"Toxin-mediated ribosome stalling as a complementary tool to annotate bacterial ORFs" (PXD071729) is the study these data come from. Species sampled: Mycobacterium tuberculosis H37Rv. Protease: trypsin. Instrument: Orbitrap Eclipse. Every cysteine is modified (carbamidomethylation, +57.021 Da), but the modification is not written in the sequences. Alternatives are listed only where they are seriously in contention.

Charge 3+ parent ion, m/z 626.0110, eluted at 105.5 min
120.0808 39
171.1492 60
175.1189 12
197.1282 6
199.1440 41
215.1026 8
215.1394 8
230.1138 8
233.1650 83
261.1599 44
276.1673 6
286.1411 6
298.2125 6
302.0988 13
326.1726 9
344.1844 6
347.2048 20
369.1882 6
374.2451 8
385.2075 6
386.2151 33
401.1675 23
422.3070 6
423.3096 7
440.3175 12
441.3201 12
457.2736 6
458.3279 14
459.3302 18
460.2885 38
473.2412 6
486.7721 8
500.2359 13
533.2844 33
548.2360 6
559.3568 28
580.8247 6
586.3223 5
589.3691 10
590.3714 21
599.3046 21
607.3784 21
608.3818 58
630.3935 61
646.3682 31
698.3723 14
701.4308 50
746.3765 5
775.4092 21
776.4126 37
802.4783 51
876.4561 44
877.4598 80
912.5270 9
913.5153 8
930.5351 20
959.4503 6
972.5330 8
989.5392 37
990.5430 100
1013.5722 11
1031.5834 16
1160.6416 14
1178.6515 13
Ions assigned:
175.1189 → y1+ +R
276.1673 → y2+ +T
347.2048 → y3+ +A
460.2885 → y4+ +L
559.3568 → y5+ +V
630.3935 → y6+ +A
701.4308 → y7+ +A
802.4783 → y8+ +T
930.5351 → y9+ +Q
1031.5834 → y10+ +T
1178.6515 → y11+ +F
199.1440 → b2+ +VV
298.2125 → b3+ +V
599.3046 → b6+ +DAD
698.3723 → b7+ +V
912.5270 → y9-H2O+
913.5153 → y9-NH3+
1013.5722 → y10-H2O+
1160.6416 → y11-H2O+
580.8247 → y11-H2O++
171.1492 → a2+
286.1411 → int. VDA
302.0988 → int. DAD
385.2075 → int. VVDA
401.1675 → int. VDAD
120.0808 → imm F
Interpretation: VVVDADVFTQTAAVLATR, almost certain
Molecular formula: C83H138N22O27
Theoretical neutral mass: 1875.0102 Da
Precursor mass error: +0.5 ppm
Matched intensity: 41%
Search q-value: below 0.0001
Protein's organism: Mycobacterium tuberculosis